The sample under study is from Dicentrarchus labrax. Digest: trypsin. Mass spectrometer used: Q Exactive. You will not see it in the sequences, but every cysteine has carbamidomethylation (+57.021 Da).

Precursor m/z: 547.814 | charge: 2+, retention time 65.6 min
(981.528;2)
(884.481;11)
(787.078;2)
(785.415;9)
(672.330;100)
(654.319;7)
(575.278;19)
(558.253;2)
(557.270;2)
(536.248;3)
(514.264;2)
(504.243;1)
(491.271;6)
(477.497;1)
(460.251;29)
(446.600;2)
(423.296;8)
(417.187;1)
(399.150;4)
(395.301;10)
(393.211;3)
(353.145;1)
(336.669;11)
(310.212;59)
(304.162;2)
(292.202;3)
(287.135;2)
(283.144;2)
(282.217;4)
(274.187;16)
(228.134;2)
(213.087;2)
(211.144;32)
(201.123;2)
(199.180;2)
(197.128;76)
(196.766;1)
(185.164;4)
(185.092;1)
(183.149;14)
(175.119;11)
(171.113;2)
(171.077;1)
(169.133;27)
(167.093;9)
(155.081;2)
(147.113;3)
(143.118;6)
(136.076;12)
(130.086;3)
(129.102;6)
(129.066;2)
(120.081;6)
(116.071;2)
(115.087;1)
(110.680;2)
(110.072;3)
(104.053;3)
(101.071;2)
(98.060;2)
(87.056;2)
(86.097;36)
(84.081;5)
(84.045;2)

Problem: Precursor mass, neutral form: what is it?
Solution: 1093.613 Da. Working: subtract the proton mass 1.00728 from the m/z, then multiply by 2.

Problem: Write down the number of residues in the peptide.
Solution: A total of 10 residues.

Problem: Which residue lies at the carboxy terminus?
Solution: R, arginine.

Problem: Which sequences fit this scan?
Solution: {"LPVSSPIPER": 0.95}

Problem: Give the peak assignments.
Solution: immonium E-18 = 84.045, immonium L/I = 86.097, y1 = 175.119, a2 = 183.149, b2 = 211.144, a3 = 282.217, y2-17 = 287.135, b3-18 = 292.202, y2 = 304.162, b3 = 310.212, y7^2 = 393.211, y9^2 = 491.271, y7 = 785.415, y8 = 884.481, y9 = 981.528

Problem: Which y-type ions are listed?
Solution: y1, y2, y7, y8 and y9.